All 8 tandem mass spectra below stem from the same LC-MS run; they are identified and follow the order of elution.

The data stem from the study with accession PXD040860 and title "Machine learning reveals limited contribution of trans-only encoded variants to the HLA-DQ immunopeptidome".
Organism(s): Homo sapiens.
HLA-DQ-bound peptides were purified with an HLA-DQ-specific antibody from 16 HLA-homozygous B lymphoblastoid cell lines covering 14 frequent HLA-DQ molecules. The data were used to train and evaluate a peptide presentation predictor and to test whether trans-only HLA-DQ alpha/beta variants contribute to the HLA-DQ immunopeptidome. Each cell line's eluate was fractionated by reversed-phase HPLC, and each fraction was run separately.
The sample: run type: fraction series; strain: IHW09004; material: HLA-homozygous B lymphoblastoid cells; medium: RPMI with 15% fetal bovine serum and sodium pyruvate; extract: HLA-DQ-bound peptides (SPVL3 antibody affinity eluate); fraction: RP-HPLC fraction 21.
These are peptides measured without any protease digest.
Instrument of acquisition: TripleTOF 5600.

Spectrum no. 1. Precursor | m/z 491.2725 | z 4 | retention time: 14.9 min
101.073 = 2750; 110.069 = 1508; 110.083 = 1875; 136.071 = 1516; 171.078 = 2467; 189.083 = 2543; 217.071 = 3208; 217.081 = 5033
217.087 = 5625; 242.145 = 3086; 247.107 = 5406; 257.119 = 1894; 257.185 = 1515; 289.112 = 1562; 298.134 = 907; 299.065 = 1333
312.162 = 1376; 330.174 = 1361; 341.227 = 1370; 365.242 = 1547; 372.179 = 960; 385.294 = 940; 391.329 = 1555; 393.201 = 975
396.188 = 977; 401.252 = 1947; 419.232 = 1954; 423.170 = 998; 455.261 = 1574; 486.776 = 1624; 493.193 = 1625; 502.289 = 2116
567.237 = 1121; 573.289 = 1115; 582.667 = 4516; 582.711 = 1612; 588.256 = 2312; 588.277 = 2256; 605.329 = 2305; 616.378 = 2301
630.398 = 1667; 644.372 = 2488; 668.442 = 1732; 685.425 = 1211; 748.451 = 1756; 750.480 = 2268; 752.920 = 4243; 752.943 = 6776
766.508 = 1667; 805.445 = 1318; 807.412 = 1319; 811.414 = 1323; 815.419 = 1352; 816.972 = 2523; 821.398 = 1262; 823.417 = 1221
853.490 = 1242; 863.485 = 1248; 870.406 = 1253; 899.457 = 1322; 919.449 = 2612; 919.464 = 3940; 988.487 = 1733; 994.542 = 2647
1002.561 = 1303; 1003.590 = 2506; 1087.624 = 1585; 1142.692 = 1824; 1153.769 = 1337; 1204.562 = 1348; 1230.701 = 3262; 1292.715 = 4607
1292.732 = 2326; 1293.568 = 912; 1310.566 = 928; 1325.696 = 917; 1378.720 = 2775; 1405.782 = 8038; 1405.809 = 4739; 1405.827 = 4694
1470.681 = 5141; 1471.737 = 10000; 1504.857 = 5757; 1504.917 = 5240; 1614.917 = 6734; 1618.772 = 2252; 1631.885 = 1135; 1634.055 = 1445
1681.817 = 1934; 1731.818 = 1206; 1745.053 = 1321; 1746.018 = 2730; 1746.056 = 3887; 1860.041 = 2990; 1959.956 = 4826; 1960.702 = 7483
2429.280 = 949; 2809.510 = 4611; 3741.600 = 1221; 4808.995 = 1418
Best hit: TDLQVLAARGAHVRQVPM (probable)
Error: -1.0 ppm
Intensity explained: 20%
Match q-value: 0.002
Order not fixed by the main ion series: T1-D2, A7-R9, G10-V16, P17-M18
Peaks accounted for: Imm-H 110.069, b2 217.081, y2 247.107, p-H2O++++ 486.776, y14+++ 502.289, y16+++ 582.667, y14++ 752.920, y15++ 816.972, y9 994.542, y12 1292.715, y13 1405.782, y14 1504.857, y16 1746.018

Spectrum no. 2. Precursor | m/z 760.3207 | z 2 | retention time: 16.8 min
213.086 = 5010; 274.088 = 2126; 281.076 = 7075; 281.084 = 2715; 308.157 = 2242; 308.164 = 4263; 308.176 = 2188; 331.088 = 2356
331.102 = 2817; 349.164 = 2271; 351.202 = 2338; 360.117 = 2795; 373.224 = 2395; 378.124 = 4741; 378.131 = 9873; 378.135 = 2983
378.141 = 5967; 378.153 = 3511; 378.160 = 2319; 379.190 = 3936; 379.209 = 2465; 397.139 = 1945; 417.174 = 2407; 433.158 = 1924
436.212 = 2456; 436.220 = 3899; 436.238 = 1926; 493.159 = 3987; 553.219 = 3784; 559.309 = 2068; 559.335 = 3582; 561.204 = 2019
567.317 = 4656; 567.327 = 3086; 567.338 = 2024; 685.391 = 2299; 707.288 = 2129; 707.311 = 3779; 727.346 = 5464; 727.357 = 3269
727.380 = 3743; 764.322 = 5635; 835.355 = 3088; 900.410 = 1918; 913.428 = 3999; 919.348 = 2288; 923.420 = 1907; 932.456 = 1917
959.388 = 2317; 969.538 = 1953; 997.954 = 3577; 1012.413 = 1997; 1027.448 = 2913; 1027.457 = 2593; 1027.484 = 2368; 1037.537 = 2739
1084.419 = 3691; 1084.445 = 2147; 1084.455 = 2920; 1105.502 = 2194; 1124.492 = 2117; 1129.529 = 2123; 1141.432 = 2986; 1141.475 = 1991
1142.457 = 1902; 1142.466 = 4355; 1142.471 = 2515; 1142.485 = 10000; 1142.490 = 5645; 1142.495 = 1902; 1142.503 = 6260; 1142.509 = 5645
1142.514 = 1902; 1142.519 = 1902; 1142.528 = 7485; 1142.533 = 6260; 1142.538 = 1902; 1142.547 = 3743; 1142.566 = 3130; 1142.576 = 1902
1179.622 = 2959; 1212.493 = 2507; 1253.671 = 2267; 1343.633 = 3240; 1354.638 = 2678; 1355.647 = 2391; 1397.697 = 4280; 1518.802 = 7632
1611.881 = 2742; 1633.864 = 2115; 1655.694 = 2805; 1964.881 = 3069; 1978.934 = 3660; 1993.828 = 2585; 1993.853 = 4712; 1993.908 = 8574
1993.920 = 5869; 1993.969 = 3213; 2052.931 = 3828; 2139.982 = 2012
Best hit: [-17.0265]-QPVAGPGHWNDPDM[+15.9949] (confident)
Error: +4.6 ppm
Intensity explained: 16%
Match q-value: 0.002
Order not fixed by the main ion series: Q1-V3, P6-H8, D13-M14
Peaks accounted for: y2 281.084, b3 308.157, y3-H2O 360.117, y3 378.131, b5 436.220, y4 493.159, b8 727.357, b9 913.428, b10 1027.484, y9 1084.419, b11-H2O 1124.492, y10 1141.432, b11 1142.503, y11 1212.493

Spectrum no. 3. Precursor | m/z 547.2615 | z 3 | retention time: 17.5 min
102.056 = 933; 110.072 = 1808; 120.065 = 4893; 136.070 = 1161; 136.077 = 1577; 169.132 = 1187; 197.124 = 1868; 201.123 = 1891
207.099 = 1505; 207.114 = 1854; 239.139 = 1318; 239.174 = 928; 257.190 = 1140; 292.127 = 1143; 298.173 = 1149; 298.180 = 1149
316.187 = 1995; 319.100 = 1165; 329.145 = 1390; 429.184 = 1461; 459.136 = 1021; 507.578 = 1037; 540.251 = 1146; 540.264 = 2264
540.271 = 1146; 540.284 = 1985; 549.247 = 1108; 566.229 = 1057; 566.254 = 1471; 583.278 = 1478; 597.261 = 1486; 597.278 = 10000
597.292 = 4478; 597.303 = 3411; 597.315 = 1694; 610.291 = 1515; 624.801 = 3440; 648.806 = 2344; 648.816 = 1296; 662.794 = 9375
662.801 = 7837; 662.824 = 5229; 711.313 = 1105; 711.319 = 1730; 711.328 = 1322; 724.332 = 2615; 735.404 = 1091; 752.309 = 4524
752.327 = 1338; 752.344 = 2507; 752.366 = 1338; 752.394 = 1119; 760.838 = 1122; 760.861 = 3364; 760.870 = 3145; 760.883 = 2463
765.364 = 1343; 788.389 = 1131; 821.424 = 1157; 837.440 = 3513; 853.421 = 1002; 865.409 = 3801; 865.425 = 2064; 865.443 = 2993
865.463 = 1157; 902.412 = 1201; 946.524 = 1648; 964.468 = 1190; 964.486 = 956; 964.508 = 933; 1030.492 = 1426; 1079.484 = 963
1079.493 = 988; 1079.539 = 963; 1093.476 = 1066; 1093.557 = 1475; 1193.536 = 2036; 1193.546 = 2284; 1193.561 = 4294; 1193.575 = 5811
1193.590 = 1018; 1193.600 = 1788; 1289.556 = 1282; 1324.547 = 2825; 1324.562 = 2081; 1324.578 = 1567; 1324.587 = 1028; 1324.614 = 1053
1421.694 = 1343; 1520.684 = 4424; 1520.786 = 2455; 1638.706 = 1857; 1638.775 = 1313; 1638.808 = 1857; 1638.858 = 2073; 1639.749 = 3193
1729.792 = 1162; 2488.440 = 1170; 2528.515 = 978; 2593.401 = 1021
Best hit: YQHHWIVDNMPVT (confident)
Error: +0.8 ppm
Intensity explained: 36%
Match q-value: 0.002
Order not fixed by the main ion series: Y1-Q2
Peaks accounted for: y1-H2O 102.056, Imm-H 110.072, y1 120.065, Imm-Y 136.077, y2-H2O 201.123, b2 292.127, y3-H2O 298.173, y3 316.187, int. VDN 329.145, b3 429.184, b8++ 540.251, b4 566.254, b9++ 597.278, y10-H2O++ 597.292, b10++ 662.801, b11++ 711.328, a5 724.332, b5 752.327, b12-NH3++ 752.344, b12++ 760.861, b6 865.409, b7 964.486, b8 1079.493, b9 1193.546, y10-H2O 1193.575, b10 1324.587, b12 1520.684

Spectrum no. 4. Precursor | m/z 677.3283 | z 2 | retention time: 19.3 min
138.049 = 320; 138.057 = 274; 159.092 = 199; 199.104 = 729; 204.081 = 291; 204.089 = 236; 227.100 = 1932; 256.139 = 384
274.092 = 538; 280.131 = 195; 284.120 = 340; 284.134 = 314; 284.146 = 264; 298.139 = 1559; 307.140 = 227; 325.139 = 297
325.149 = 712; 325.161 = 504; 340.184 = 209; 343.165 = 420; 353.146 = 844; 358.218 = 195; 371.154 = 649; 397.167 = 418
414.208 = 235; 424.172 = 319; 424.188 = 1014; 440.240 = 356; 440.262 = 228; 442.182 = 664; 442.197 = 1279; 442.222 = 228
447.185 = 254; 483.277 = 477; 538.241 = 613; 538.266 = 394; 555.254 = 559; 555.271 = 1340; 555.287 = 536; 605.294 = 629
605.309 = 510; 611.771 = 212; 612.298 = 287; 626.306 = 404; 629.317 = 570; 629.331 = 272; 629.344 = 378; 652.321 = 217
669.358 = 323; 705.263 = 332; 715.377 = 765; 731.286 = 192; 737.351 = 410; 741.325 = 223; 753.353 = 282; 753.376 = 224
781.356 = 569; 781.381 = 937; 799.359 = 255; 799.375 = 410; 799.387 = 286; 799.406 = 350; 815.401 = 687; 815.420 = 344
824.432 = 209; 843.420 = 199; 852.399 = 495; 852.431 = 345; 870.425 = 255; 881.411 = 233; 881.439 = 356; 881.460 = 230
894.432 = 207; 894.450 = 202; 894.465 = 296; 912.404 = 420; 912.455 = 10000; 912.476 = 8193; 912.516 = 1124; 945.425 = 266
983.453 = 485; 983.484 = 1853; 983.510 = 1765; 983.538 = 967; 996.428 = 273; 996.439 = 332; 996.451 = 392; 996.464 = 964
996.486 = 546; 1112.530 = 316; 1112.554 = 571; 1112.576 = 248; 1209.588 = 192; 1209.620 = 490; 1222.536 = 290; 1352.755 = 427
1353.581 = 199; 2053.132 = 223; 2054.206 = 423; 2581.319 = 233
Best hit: SGPEAPWRDPEL (confident)
Error: +4.4 ppm
Intensity explained: 36%
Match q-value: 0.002
Order not fixed by the main ion series: S1-G2, P10-E11
Peaks accounted for: Imm-W 159.092, int. PEA 298.139, y3-H2O 340.184, b4-H2O 353.146, b4 371.154, b5-H2O 424.188, int. PWR 440.240, b5 442.197, b10-H2O++ 538.241, y10++ 605.294, b11++ 611.771, y5-NH3 612.298, y5 629.331, int. PWRDP 652.321, int. PWRDPE 781.356, y6 815.401, b8 881.439, y7-H2O 894.450, y7 912.455, y8 983.484, b9 996.451, y9 1112.530, y10 1209.588, b11 1222.536

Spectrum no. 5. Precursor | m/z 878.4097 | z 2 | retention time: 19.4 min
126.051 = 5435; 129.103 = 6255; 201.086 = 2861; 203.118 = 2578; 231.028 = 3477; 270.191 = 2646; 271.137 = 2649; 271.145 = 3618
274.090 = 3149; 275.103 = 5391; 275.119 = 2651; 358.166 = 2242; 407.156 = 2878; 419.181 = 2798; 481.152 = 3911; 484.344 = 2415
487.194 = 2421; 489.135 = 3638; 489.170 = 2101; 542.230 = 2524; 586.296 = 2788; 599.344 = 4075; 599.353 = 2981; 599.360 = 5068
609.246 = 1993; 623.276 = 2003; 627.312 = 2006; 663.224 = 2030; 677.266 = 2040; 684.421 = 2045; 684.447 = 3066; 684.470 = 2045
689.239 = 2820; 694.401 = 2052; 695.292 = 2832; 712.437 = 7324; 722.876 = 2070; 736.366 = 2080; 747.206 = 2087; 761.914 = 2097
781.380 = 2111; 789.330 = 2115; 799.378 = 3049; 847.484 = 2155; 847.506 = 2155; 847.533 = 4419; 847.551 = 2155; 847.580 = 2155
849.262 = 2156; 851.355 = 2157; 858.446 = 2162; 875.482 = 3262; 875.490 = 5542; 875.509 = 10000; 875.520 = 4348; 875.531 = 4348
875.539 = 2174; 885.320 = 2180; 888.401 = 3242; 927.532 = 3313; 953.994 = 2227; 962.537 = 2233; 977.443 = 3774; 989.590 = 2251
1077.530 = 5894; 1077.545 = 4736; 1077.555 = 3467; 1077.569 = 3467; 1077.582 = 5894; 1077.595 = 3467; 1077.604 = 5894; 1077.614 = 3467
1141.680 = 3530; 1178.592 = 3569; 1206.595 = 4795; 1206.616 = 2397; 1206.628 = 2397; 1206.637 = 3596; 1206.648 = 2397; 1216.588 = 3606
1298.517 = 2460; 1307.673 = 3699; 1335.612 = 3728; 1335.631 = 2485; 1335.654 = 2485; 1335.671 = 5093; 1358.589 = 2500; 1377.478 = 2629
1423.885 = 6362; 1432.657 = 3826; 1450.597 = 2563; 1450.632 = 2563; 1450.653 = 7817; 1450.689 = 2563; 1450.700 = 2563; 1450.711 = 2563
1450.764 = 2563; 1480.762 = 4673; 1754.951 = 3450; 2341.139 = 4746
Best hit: LRLESLYSDEEDESA (probable)
Error: +11.5 ppm
Intensity explained: 14%
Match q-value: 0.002
Order not fixed by the main ion series: L1-R2, L3-S5, E13-A15
Peaks accounted for: b2 270.191, b5 599.353, b6 712.437, a7 847.506, b7 875.490, b8 962.537, b9 1077.555, b10 1206.595, b11 1335.654, b12-H2O 1432.657, b12 1450.653

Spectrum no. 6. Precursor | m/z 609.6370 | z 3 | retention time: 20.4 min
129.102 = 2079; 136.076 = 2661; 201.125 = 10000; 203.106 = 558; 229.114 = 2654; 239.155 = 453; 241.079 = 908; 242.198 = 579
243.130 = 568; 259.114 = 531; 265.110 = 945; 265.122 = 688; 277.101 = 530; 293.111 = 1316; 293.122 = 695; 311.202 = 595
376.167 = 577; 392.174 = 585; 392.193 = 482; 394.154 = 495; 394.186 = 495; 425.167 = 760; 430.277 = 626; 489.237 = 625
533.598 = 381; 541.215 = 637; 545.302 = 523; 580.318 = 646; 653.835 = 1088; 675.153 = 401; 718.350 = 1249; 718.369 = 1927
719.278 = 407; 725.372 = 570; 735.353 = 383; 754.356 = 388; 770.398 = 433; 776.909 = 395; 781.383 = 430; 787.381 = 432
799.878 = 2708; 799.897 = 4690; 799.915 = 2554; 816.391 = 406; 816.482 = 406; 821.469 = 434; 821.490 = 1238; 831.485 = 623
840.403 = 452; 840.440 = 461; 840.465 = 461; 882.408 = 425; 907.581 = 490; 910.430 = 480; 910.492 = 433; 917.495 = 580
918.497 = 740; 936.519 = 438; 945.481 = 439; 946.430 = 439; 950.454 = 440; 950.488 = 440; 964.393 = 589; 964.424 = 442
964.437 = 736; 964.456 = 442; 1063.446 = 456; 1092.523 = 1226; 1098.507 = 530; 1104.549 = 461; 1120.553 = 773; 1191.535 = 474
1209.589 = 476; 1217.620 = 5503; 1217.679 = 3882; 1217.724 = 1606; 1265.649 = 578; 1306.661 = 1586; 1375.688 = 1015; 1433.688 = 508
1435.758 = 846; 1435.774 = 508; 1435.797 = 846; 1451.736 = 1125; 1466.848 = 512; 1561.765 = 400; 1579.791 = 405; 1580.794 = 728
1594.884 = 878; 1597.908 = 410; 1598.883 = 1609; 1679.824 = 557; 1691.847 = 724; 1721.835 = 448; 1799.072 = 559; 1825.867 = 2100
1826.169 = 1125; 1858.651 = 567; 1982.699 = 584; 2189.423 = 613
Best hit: DIYETLKSNNMKLEE (confident)
Error: +6.8 ppm
Intensity explained: 31%
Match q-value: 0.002
Order not fixed by the main ion series: D1-I2, T5-L6, N9-L13
Peaks accounted for: Imm-Y 136.076, a2 201.125, b2 229.114, y2 277.101, b3 392.174, y11++ 653.835, y12++ 718.350, b6 735.353, y13++ 799.897, b14++ 840.403, y8-H2O 946.430, b8 950.488, y8 964.437, y9 1092.523, y11 1306.661, y13-H2O 1580.794, b14 1679.824

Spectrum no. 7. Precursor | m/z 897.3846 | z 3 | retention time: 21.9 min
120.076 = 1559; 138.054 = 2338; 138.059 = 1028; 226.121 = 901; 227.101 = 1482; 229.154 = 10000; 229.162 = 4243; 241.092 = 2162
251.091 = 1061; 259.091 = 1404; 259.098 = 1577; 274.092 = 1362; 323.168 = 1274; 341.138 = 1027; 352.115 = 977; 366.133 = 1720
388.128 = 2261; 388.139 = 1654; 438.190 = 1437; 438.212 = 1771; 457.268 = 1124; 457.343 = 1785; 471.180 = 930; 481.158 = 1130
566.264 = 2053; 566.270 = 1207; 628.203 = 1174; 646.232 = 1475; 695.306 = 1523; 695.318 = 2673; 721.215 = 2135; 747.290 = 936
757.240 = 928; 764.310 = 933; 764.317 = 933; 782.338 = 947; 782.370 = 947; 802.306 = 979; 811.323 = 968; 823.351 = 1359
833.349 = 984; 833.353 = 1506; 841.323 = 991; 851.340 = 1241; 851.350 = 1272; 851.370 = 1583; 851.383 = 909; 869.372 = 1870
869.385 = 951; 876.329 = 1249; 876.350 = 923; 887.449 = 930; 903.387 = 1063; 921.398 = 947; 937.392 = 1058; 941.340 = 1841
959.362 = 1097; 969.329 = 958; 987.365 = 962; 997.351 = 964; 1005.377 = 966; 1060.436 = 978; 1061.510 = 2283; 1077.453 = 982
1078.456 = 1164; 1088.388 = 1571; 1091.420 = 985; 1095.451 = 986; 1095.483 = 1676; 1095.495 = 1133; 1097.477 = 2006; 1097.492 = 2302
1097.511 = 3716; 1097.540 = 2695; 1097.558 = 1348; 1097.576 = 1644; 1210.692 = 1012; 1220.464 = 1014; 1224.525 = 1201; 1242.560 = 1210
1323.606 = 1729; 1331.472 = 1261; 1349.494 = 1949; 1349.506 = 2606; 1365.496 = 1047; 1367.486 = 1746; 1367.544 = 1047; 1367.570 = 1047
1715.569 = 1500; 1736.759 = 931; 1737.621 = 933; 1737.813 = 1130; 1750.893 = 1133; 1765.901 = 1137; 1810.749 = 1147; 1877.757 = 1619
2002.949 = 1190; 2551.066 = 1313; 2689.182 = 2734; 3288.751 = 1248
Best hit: EEEEEETETNFPEPPQDQESSPI (probable)
Error: +10.4 ppm
Intensity explained: 19%
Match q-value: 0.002
Order not fixed by the main ion series: E6-N10, P12-E13, P14-S21, P22-I23
Peaks accounted for: y2 229.154, b2 259.091, b3 388.139, b5-H2O 628.203, b5 646.232, b6-H2O 757.240, b9-H2O 1088.388, y10 1097.511, b10 1220.464, y12 1323.606, b11-H2O 1349.506, b11 1367.486

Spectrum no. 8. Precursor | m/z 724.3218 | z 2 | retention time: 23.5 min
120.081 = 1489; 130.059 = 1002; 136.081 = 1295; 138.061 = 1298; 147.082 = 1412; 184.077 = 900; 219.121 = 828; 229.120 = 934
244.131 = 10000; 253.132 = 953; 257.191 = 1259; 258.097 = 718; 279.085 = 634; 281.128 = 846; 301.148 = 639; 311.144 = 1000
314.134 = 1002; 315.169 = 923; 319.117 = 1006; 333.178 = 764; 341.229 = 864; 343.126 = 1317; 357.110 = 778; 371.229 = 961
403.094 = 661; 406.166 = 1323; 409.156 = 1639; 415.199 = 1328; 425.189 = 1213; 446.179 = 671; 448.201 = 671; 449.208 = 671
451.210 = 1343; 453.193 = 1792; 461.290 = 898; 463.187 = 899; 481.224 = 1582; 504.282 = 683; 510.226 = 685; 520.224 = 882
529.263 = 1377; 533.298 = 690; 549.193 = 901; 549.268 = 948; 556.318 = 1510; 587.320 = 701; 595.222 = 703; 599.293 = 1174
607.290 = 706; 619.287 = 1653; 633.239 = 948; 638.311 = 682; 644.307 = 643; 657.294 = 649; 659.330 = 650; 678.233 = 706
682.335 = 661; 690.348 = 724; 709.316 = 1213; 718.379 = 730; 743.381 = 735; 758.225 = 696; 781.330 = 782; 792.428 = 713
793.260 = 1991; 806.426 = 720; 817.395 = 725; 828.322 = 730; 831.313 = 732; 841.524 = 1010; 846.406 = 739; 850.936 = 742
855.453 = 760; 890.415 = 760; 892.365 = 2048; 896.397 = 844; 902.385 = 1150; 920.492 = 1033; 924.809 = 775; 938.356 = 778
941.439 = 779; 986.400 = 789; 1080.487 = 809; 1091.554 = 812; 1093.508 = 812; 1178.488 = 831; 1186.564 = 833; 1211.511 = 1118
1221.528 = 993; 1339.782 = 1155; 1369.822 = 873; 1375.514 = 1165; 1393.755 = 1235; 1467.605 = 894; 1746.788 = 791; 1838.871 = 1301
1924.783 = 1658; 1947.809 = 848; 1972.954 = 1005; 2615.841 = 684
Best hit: DNDGFEDVAIGAPQ (probable)
Error: +1.9 ppm
Intensity explained: 17%
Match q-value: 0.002
Order not fixed by the main ion series: D1-F5, A9-G11, P13-Q14
Peaks accounted for: Imm-F 120.081, y2 244.131, y3 315.169, b5 549.193, y6 556.318, b6 678.233, b7 793.260